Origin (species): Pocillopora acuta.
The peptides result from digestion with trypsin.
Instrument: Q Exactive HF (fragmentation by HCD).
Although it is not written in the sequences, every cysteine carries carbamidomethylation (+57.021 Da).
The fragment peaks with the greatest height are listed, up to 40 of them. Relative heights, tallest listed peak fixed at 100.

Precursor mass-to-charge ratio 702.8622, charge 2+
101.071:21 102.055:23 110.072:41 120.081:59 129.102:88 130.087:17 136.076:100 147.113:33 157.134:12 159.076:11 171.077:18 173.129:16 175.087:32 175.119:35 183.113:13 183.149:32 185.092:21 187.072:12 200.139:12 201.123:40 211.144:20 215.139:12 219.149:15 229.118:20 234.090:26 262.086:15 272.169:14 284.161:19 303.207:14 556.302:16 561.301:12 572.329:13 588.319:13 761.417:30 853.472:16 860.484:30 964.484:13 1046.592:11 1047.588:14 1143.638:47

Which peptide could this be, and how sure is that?
CTPSVVSLGESLR, secure, 99%

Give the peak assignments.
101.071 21 n/a
102.055 23 imm E
110.072 41 n/a
120.081 59 n/a
129.102 88 n/a
130.087 17 n/a
136.076 100 n/a
147.113 33 n/a
157.134 12 n/a
159.076 11 n/a
171.077 18 n/a
173.129 16 n/a
175.087 32 n/a
175.119 35 y1
183.113 13 n/a
183.149 32 n/a
185.092 21 n/a
187.072 12 n/a
200.139 12 n/a
201.123 40 n/a
211.144 20 n/a
215.139 12 n/a
219.149 15 n/a
229.118 20 n/a
234.090 26 a2
262.086 15 b2
272.169 14 n/a
284.161 19 internal-PSV
303.207 14 n/a
556.302 16 n/a
561.301 12 y5
572.329 13 y11²⁺
588.319 13 n/a
761.417 30 y7
853.472 16 n/a
860.484 30 y8
964.484 13 n/a
1046.592 11 y10
1047.588 14 y10 13C
1143.638 47 y11

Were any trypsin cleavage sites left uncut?
Count: 0.

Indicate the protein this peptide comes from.
Uncharacterized protein (pdam_00016344, A0A3M6TU27, Pocillopora damicornis), residues 34 to 46; it is shared, with other genes numbering 1.

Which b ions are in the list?
b2.

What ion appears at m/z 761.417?
The m/z 761.417 peak is y7, meaning the last 7 residues (SLGESLR), charge 1+.